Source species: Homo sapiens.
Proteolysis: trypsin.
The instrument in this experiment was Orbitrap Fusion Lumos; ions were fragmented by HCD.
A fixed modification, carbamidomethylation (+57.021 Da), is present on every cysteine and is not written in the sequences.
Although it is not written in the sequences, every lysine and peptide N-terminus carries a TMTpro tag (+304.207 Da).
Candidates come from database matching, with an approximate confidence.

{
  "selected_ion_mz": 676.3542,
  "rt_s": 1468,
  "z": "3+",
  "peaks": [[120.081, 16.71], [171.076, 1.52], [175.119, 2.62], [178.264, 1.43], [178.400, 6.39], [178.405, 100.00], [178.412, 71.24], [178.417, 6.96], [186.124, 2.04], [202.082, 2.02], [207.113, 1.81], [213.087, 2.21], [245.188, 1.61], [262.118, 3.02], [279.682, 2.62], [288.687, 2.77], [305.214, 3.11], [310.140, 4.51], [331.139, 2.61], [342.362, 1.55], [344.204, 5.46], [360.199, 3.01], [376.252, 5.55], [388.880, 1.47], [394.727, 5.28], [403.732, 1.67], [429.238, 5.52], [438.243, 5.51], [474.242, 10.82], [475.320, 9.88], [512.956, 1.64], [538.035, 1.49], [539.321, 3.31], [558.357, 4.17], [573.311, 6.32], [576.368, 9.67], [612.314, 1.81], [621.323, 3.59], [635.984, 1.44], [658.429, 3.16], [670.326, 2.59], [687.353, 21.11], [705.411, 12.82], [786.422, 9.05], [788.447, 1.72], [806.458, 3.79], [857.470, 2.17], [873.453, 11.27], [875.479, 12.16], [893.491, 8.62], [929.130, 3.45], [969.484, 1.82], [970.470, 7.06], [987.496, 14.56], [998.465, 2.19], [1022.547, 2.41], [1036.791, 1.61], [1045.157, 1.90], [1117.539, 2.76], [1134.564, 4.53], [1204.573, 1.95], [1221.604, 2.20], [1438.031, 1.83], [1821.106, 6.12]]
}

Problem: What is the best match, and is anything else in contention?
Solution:
#1 AVTETSFNSVNVNGQR, 99%

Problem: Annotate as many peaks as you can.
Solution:
| m/z | ion |
|---|---|
| 120.081 | imm F |
| 175.119 | y1 |
| 202.082 | internal NS |
| 262.118 | internal FN |
| 305.214 | whole tag |
| 360.199 | y3 |
| 376.252 | b1 |
| 474.242 | y4 |
| 475.320 | b2 |
| 558.357 | b3-H2O |
| 573.311 | y5 |
| 576.368 | b3 |
| 670.326 | y6-NH3 |
| 687.353 | y6 |
| 705.411 | b4 |
| 786.422 | y7 |
| 788.447 | b5-H2O |
| 806.458 | b5 |
| 873.453 | y8 |
| 875.479 | b6-H2O |
| 893.491 | b6 |
| 969.484 | y9-H2O |
| 970.470 | y9-NH3 |
| 987.496 | y9 |
| 1022.547 | b7-H2O |
| 1117.539 | y10-NH3 |
| 1134.564 | y10 |
| 1204.573 | y11-NH3 |
| 1221.604 | y11 |

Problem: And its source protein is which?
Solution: Abnormal spindle-like microcephaly-associated protein (ASPM, Q8IZT6), residues 275 to 290.